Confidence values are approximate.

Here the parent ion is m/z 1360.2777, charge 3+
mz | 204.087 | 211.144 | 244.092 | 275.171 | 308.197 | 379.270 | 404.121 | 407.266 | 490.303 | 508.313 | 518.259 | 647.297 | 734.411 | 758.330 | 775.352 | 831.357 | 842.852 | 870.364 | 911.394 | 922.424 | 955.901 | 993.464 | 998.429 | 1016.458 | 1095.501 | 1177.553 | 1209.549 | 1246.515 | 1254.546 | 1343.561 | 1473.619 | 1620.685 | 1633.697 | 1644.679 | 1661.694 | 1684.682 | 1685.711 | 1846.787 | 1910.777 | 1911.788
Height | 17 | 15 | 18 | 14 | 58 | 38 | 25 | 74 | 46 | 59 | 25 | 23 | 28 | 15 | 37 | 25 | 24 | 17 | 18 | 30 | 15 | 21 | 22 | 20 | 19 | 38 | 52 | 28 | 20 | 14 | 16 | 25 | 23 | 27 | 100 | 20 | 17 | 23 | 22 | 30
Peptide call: NEC(cam)FLSHKDDNPGFPPLVTPEPDAM(ox)C(cam)TAFQENEQK [fairly high, 90%]
PTMs: carbamidomethylation on C3, oxidation on M25 and carbamidomethylation on C26
Formula: C175H260N46O61S3
Monoisotopic mass: 4077.7819 Da
Precursor error: +7.2 ppm
Explained intensity: 80%
Bonds covered: 14 of 34
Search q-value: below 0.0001
Protein's organism: Zalophus californianus
Precursor neutral mass: 4077.811 Da
Order not fixed by the main ion series: N1-E2, F4-K8, N11-F14, P15-T19, P20-E21, P22-M25, C26-T27, N32-E33, Q34-K35
Peak assignments:
ion	m/z
int(PL)	211.144
b2	244.092
y2	275.171
int(PPL)	308.197
b3	404.121
int(PPLV)	407.266
int(PPLVT)	508.313
y4	518.259
y5	647.297
y6-NH3	758.330
y6	775.352
b14++	831.357
y14++	842.852
b7-H2O	870.364
y7	922.424
y16++	955.901
y8	993.464
b8	1016.458
y21-CH4SO++	1177.553
y21++	1209.549
b10	1246.515
y10	1254.546
y14-CH4SO	1620.685
a14	1633.697
b14-NH3	1644.679
b14	1661.694
y14	1684.682
y16-CH4SO	1846.787
y16	1910.777
y16 iso1	1911.788

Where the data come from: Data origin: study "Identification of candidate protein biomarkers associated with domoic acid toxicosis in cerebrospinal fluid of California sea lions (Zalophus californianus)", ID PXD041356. Organism of origin: Zalophus californianus. Experimental condition: material: cerebrospinal fluid; setting: stranded animals in rehabilitation, collected post-mortem. Proteins were cut into peptides with trypsin. Acquisition was done on Orbitrap Fusion Lumos.